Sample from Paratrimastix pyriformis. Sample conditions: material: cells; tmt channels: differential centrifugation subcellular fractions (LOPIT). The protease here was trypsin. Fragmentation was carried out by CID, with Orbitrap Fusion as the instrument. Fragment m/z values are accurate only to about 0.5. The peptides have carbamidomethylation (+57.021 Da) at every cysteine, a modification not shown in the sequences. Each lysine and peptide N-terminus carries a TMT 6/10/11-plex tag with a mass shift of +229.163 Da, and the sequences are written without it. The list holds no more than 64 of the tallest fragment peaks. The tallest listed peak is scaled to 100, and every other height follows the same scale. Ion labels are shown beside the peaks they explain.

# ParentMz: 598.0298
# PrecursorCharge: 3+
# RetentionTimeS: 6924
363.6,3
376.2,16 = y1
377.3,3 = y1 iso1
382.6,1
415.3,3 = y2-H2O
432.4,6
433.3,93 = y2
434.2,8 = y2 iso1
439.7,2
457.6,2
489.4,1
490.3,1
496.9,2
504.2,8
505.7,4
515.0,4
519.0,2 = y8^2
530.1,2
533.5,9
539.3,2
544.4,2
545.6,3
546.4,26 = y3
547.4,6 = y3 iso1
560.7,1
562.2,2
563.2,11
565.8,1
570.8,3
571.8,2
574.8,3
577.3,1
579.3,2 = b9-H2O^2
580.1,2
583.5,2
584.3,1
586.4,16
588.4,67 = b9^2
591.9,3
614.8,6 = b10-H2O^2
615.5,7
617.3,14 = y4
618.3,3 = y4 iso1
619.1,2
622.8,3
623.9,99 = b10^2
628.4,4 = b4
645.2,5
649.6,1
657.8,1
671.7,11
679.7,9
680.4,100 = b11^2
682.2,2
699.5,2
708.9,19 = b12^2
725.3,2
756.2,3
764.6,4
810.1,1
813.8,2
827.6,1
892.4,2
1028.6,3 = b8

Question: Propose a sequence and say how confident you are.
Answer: IATLQGTNFALGK
Confidence: 99%